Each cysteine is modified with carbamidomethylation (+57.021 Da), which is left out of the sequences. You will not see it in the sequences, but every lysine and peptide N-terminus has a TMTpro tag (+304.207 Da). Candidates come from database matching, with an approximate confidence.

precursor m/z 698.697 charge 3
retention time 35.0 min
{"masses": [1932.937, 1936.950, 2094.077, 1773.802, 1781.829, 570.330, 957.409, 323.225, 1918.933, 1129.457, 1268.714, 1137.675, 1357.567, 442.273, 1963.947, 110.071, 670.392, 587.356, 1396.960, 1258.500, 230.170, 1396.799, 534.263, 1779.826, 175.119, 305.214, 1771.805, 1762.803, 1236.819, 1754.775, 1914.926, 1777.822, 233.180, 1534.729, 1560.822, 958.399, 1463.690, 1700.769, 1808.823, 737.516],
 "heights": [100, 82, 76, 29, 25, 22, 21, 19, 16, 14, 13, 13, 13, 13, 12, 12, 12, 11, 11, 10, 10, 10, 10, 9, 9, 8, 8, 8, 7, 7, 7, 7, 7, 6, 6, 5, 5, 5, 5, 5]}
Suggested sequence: KVEGDMYESANSR
Certainty: 0.99
Alternatives: n/a
Molecular formula: C76[13C]14H146N20[15N]4O30S
Calculated monoisotopic mass: 2093.0708 Da
Intensity explained: 30%
Cleavages seen: 7 of 12
Protein's organism: Rattus norvegicus
Measured neutral mass: 2093.069 Da
Order not shown by the fragments: G4-D5, Y7-E8, S9-S12
Annotated peaks:
- y1, 175.119
- intact tag, 305.214
- y5, 534.263
- b1, 737.516
- y8, 957.409
- y10, 1129.457
- b5, 1137.675
- y11, 1258.500
- b6, 1268.714
- y12, 1357.567
- b8, 1560.822
- precursor, 2094.077

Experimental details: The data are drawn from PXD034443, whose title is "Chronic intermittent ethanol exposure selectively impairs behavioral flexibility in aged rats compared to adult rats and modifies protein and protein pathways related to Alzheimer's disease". The sample analysed here came from Rattus norvegicus. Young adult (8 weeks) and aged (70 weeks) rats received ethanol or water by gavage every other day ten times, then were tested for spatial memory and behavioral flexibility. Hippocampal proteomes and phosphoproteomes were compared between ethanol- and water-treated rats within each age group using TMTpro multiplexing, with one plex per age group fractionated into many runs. Sample details: material: hippocampus; time: aged (70 weeks old at start); tmt mix: ethanol gavage and water gavage rats; fraction: 23. The digesting enzyme was trypsin. The measurements were made on Q Exactive HF.